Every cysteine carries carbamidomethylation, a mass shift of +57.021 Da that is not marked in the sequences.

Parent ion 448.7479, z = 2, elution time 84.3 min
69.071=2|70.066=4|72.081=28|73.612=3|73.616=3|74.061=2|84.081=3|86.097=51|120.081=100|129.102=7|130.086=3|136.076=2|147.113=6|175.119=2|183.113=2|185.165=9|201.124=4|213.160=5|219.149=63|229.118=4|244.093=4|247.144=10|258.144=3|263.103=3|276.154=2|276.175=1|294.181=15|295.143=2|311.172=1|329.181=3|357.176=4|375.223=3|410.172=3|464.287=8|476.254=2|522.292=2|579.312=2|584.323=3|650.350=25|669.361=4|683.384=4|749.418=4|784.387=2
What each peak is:
147.113 y1 +K
294.181 y2 +F
464.287 y4 +GL
579.312 y5 +D
650.350 y6 +A
749.418 y7 +V
247.144 b2 +FV
129.102 y1-18
130.086 y1-17
219.149 a2
244.093 int. ADG
357.176 int. ADGL
72.081 imm(V)
84.081 imm(K-17)
86.097 imm(L/I)
120.081 imm(F)
First choice: FVADGLFK
Assignment confidence: 99%
PTMs: none | Chemical formula: C44H65N9O11 | Precursor error: +1.0 ppm | Share of listed intensity explained: 81% | Bond coverage: 6 of 7 | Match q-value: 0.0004 | Species: Nematostella vectensis | Measured neutral mass: 895.481 Da

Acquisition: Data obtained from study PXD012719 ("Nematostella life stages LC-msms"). organism=Nematostella vectensis. The digestion used trypsin. Acquisition: HCD on Q Exactive.